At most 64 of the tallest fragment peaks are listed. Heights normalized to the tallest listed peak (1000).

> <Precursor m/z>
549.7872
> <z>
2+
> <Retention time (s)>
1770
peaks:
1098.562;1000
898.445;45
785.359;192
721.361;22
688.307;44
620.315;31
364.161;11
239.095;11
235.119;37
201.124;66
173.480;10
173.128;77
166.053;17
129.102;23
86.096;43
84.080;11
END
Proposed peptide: SLLPHEQKM(+15.99) [confident, 99%]
Modifications: oxidation on M9
Elemental formula: C47H79N13O15S
Monoisotopic mass: 1097.5539 Da
Precursor mass error: +5.4 ppm
Explained intensity: 95%
Protein match: Pre-rRNA-processing protein TSR1 homolog (TSR1, Q2NL82)
Species: Homo sapiens
Order not fixed by the main ion series: S1-L2, H5-K8
Assignments:
mz,ion
84.08,imm(K-NH3)
86.10,imm(L/I)
166.05,y1
173.13,a2
201.12,b2
364.16,int PHE
620.32,int PHEQK
688.31,y5
721.36,y6-CH4SO
785.36,y6
898.45,y7
1098.56,parent

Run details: Biological source: Homo sapiens. Sample details: run type: fraction series; strain: SK-N-MC expressing HLA-A*02:01; material: cells; health: Ewing sarcoma; treatment: untreated; extract: HLA class I peptides (bb7.2 immunoprecipitation); fraction: 6. Proteolytic digestion was not part of the sample preparation. Data acquired on Orbitrap Fusion.